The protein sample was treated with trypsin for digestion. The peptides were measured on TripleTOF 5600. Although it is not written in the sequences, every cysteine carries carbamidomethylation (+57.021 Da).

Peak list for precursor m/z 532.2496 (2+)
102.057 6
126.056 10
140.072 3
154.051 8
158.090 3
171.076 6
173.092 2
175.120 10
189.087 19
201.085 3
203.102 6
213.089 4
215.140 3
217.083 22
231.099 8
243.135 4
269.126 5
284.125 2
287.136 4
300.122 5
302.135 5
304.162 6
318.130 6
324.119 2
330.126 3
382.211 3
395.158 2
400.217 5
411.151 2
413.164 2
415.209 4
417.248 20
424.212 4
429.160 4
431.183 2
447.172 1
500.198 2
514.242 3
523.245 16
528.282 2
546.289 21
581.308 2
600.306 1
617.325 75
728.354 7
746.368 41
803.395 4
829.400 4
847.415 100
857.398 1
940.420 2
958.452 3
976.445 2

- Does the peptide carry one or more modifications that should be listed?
  No, none.

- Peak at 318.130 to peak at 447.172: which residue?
  Gap 129.042: glutamate (E), residue mass 129.043.

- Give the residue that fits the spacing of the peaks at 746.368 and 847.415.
  The difference is 101.047, which corresponds to threonine (T), residue mass 101.048.

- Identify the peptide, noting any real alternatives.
  SETEAELER, probability 99%

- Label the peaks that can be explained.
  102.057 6 unknown
126.056 10 unknown
140.072 3 unknown
154.051 8 unknown
158.090 3 y1-NH3
171.076 6 unknown
173.092 2 int. EA-CO
175.120 10 y1
189.087 19 a2
201.085 3 int. EA
203.102 6 int. ET-CO
213.089 4 int. ET-H2O
215.140 3 int. EL-CO
217.083 22 b2
231.099 8 int. ET
243.135 4 int. EL
269.126 5 unknown
284.125 2 int. TEA-H2O
287.136 4 y2-NH3
300.122 5 b3-H2O
302.135 5 int. TEA
304.162 6 y2
318.130 6 b3
324.119 2 unknown
330.126 3 unknown
382.211 3 unknown
395.158 2 unknown
400.217 5 y3-NH3
411.151 2 unknown
413.164 2 unknown
415.209 4 y7-H2O++
417.248 20 y3
424.212 4 y7++
429.160 4 b4-H2O
431.183 2 unknown
447.172 1 b4
500.198 2 b5-H2O
514.242 3 unknown
523.245 16 precursor-H2O++
528.282 2 y4-H2O
546.289 21 y4
581.308 2 unknown
600.306 1 y5-NH3
617.325 75 y5
728.354 7 y6-H2O
746.368 41 y6
803.395 4 unknown
829.400 4 y7-H2O
847.415 100 y7
857.398 1 unknown
940.420 2 unknown
958.452 3 y8-H2O
976.445 2 unknown